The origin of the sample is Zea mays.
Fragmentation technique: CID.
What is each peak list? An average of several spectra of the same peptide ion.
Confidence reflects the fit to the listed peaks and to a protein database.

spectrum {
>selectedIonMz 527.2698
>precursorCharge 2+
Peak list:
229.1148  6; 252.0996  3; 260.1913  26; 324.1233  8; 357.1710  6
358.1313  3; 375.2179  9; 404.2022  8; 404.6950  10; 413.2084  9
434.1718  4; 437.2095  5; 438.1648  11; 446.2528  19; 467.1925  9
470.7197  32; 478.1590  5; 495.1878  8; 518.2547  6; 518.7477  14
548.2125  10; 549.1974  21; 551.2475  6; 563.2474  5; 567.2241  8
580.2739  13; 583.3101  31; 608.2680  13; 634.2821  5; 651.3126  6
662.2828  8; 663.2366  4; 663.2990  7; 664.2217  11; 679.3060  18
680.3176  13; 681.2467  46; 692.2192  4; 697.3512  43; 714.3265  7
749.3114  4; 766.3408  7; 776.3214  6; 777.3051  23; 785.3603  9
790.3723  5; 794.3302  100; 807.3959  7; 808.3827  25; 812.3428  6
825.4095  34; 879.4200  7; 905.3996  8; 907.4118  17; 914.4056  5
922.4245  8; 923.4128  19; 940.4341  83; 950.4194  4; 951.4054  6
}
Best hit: IDQNHADLK 99%
Chemical formula: C44H72N14O16; Intensity explained: 77%; Cleavages seen: 8 of 8; Residues the ladder does not order: none
Annotation: 229.1148 = b2; 260.1913 = y2; 324.1233 = internal-HAD; 357.1710 = b3; 358.1313 = internal-DQN; 375.2179 = y3; 404.2022 = y7-H2O²⁺; 404.6950 = y7-NH3²⁺; 413.2084 = y7²⁺; 437.2095 = internal-HADL; 438.1648 = internal-NHAD; 446.2528 = y4; 470.7197 = y8²⁺; 495.1878 = internal-DQNH; 518.2547 = p-H2O²⁺; 518.7477 = p-NH3²⁺; 580.2739 = a5; 583.3101 = y5; 608.2680 = b5; 651.3126 = a6; 662.2828 = b6-NH3; 679.3060 = b6; 680.3176 = b6 M+1; 697.3512 = y6; 766.3408 = a7; 776.3214 = b7-H2O; 777.3051 = b7-NH3; 794.3302 = b7; 807.3959 = y7-H2O; 808.3827 = y7-NH3; 825.4095 = y7; 879.4200 = a8; 907.4118 = b8; 922.4245 = y8-H2O; 923.4128 = y8-NH3; 940.4341 = y8